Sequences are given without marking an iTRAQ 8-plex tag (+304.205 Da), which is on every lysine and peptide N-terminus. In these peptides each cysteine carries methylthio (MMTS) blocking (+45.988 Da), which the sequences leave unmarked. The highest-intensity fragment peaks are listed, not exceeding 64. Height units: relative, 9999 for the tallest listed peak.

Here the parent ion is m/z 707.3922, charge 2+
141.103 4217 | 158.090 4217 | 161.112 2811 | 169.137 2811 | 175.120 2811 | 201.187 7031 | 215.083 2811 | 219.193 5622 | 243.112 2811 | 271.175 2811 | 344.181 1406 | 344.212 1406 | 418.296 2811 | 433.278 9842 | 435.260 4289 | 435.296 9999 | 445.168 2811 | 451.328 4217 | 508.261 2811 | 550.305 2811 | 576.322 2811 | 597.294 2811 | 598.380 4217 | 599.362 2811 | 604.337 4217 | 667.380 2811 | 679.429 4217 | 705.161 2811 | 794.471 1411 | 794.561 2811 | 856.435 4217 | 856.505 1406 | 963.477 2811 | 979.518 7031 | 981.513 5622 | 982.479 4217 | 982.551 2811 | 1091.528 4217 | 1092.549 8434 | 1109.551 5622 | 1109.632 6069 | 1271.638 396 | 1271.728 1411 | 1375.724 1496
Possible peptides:
1) QGNLFDFLR 95%
Modified residues: only the fixed ones | Chemical formula: C58[13C]7H100N17[15N]O17 | Theoretical neutral mass: 1412.7719 Da | Error: -1.5 ppm | Matched intensity: 27% | Bonds covered: 5 of 8 | Protein: 5'-nucleotidase domain-containing protein 2 (NT5DC2, Q9H857) | Protein positions: 336-344 | Observed mass: 1412.770 Da | Order not fixed by the main ion series: G2-N3, L4-F5, F7-L8
Fragment annotation: 433.278 b1, 979.518 b6, 981.513 y8, 1109.551 b7-NH3, 158.090 y1-NH3, 604.337 b3, 175.120 y1, 271.175 y2-NH3, 550.305 y4

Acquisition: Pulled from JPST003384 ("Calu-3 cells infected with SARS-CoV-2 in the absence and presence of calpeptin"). organism=Homo sapiens. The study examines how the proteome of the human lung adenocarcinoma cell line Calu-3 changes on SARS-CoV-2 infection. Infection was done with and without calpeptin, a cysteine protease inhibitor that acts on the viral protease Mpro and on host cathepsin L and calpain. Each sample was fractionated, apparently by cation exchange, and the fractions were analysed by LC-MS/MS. Recorded for this sample: strain: Calu-3; material: cells. Protein cleavage by trypsin. Instrument = TripleTOF 5600.